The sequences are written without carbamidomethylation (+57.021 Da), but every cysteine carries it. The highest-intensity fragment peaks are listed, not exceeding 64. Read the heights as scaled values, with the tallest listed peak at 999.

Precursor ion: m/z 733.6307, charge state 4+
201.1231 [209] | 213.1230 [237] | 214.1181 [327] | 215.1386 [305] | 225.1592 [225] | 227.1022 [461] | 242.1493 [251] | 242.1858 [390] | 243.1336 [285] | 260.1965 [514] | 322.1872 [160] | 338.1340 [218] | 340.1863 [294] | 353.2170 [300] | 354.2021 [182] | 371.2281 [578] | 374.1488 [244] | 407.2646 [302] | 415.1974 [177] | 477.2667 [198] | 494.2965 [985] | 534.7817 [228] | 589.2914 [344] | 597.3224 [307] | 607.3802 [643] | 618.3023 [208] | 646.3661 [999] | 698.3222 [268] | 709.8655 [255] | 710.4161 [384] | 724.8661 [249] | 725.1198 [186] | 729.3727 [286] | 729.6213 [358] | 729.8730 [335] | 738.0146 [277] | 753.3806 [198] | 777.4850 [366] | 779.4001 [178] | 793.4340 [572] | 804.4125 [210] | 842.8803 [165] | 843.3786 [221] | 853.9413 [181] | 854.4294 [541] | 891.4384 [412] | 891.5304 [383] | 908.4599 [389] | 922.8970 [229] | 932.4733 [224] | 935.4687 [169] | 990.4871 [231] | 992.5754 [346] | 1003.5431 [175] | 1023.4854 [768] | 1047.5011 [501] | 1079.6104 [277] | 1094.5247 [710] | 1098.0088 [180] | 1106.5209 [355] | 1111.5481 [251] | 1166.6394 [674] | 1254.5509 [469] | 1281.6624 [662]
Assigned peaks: 260.20 y2 +LK; 407.26 y3 +F; 494.30 y4 +S; 607.38 y5 +I; 777.49 y7 +GL; 891.53 y8 +N; 992.58 y9 +T; 1079.61 y10 +S; 1166.64 y11 +S; 1281.66 y12 +D; 709.87 y13 2+ +H; 753.38 y14 2+ +S; 932.47 y18 2+; 1047.50 y20 2+ +DD; 1111.55 y21 2+ +K; 854.43 y24 3+ +PEL; 242.19 b2 +KI; 371.23 b3 +E; 597.32 b5 +PE; 477.27 b8 2+ +LKD; 534.78 b9 2+ +D; 589.29 b16 3+; 618.30 b17 3+ +S; 1106.52 b21 2+; 738.01 b21 3+; 891.44 b25 3+; 225.16 b2-NH3; 353.22 b3-H2O; 354.20 b3-NH3; 1098.01 b21-NH3 2+; 729.37 prec-NH3 4+; 201.12 int VT; 215.14 int IE-CO; 227.10 int EP; 243.13 int IE; 340.19 int IEP; 729.62 prec-NH3 4+ isotope; 729.87 prec-NH3 4+ 2nd isotope
First choice: KIEPELKDDSAVTSHDSSTNGLISFLK [high]
Modified residues: none
Elemental formula: C127H207N33O46
Monoisotopic mass: 2930.4873 Da
Matched intensity: 62%
Bonds covered: 20 of 26
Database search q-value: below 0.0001
Organism: Sparus aurata
Stretches of unproven order: K1-I2, P4-E5, S10-T13, L26-K27

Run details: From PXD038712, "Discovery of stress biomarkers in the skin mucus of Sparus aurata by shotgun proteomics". Material from Sparus aurata was analysed. Sample conditions: material: skin mucus; treatment: hypoxia. The enzyme used for digestion was trypsin. What were the spectra measured on? Q Exactive.